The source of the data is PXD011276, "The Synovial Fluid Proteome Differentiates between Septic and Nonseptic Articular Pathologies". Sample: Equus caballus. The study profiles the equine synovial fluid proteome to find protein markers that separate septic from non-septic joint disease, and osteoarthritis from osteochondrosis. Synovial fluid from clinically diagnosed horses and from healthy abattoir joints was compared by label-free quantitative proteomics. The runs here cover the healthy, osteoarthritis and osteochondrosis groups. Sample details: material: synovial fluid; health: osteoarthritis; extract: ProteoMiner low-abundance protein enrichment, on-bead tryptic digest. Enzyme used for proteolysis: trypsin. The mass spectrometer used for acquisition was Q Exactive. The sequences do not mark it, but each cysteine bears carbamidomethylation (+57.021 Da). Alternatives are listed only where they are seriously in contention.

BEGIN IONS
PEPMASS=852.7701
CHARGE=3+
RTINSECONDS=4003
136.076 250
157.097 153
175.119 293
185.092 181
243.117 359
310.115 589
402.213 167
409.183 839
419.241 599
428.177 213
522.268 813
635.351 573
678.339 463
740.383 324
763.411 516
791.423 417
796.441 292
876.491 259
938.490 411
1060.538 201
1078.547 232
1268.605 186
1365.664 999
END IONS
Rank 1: DGHVILQLDSIPSNEFLCVPFR
Match confidence: very strong, 99%
Next best: none
Calculated monoisotopic mass: 2555.2842 Da | Precursor error: +1.7 ppm | Share of listed intensity explained: 87% | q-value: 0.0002 | Source protein: Complement C5 (C5, A0A9L0RMF3) | Position in protein: 1457-1478 | Measured neutral mass: 2555.288 Da | Order taken from the database: D1-H3, D9-S10, S13-E15, C18-V19, P20-F21
Assignments:
157.10	internal-PS-CO
175.12	y1
185.09	internal-PS
310.12	b3
402.21	y3-NH3
409.18	b4
419.24	y3
428.18	internal-PSNE
522.27	b5
635.35	b6
678.34	y5
763.41	b7
791.42	y6
876.49	b8
938.49	y7
1060.54	b10-H2O
1078.55	b10
1268.61	y10
1365.66	y11